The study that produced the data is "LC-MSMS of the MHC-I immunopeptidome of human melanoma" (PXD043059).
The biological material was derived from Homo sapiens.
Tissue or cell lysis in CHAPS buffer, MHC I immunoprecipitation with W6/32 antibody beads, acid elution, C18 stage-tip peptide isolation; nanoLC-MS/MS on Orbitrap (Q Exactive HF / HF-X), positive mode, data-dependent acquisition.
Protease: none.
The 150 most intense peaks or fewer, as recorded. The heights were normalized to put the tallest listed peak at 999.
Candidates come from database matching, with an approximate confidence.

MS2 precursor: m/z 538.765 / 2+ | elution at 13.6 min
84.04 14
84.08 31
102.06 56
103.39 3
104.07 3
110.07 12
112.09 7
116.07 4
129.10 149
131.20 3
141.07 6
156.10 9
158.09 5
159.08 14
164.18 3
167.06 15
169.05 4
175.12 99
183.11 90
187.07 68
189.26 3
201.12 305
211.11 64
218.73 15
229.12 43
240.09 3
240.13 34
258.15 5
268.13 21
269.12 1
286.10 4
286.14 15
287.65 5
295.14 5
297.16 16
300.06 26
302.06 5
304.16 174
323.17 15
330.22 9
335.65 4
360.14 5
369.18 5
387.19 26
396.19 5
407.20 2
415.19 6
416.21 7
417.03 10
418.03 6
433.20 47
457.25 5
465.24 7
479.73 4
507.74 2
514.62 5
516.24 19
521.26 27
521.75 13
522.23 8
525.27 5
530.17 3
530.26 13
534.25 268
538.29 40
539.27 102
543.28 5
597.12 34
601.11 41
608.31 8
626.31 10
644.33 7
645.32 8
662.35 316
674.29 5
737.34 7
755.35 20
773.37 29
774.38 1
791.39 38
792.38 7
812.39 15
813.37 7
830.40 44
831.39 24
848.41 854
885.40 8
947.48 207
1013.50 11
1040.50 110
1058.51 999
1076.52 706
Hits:
  EVGEKTEER [99%]
Mods: none; Molecular formula: C43H73N13O19; Bonds covered: 8 of 8; Species: Homo sapiens; Neutral mass: 1075.515 Da; Order taken from the database: none
Fragment ions: 848.41 y7, 1076.52 p, 662.35 y5, 201.12 a2, 534.25 y4, 947.48 y8, 304.16 y2, 175.12 y1, 187.07 internal GE, 211.11 b2-H2O, 102.06 a1, 433.20 y3, 830.40 y7-H2O, 229.12 b2, 791.39 y6, 84.08 immonium K-NH3, 773.37 b7, 831.39 y7-NH3, 268.13 b3-H2O, 516.24 y4-H2O, 323.17 y5-NH3++, 286.14 b3, 159.08 internal GE-CO, 84.04 immonium E-H2O, 626.31 b6-H2O, 645.32 y5-NH3, 465.24 y8-H2O++, 644.33 b6, 112.09 immonium R-NH3, 258.15 a3, 158.09 y1-NH3, 525.27 b5-H2O, 543.28 b5, 774.38 b7 iso1